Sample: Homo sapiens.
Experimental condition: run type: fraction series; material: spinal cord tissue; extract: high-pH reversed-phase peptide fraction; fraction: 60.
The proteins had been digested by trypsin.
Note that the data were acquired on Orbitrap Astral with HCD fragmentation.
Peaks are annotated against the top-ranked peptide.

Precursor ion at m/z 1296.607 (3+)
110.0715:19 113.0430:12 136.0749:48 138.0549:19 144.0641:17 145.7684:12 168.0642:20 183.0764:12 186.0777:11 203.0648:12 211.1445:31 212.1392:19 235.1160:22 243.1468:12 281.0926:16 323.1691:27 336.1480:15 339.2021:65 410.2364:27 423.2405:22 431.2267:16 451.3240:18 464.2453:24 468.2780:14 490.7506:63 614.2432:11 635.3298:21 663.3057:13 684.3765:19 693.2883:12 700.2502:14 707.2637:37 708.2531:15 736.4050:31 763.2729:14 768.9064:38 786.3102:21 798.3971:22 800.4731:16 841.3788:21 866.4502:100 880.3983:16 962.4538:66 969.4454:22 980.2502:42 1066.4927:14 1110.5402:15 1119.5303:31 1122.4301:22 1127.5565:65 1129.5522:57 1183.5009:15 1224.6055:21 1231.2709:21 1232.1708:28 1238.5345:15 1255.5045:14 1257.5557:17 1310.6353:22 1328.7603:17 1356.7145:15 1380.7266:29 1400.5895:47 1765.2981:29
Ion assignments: 110.0715: immonium H | 136.0749: immonium Y | 635.3298: b3 | 707.2637: y5 | 798.3971: b4 | 1110.5402: b7-NH3 | 1127.5565: b7 | 1183.5009: y9 | 1224.6055: b8
Proposed peptides:
1) [+304.2071]-NSEYVTEPIQAYIIPSGDAHQSEYIAPC[+57.0215]DC[+57.0215]R | 60%
2) none of these | 40%
Precursor neutral mass: 3886.799 Da